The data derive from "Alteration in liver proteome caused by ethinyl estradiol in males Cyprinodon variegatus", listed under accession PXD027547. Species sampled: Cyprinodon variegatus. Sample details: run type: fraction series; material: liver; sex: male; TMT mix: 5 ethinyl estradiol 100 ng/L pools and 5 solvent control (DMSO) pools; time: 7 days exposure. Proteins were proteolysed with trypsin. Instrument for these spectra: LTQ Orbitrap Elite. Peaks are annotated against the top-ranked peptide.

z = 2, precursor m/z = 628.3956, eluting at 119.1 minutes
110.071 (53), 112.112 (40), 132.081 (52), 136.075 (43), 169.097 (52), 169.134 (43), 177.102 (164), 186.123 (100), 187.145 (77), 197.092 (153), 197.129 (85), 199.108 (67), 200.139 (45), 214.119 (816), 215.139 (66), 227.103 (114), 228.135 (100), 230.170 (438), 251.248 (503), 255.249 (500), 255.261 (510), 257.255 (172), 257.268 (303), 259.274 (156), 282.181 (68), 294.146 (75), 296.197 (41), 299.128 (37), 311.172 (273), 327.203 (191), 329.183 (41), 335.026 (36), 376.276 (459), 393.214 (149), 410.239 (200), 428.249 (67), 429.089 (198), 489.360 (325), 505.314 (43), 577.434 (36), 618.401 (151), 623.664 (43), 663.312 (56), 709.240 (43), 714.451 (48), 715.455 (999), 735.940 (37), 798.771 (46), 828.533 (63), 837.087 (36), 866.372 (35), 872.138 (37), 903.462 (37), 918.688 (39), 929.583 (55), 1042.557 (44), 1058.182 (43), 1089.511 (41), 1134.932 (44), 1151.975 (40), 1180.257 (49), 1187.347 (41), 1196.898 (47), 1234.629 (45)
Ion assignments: 376.276 (y1); 489.360 (y2); 618.401 (y3); 715.455 (y4); 828.533 (y5); 929.583 (y6); 214.119 (b2); 327.203 (b3); 428.249 (b4); 197.092 (b2-NH3); 410.239 (b4-H2O); 186.123 (a2); 311.172 (internal NLT-H2O); 329.183 (internal NLT); 230.170 (whole tag)
Sequence: VNLTIPEIK[+229.1629]
Reliability: 99%
Other contenders: none close
Formula: C55[13C]4H103N12[15N]O16
Monoisotopic mass: 1254.7750 Da
Error: +1.3 ppm
Share of listed intensity explained: 48%
Bond coverage: 7 of 8
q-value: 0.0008
Protein: Nucleophosmin 1a (A0A3Q2GFJ3)
Protein positions: 238-246
Species: Cyprinodon variegatus
Order not fixed by the main ion series: V1-N2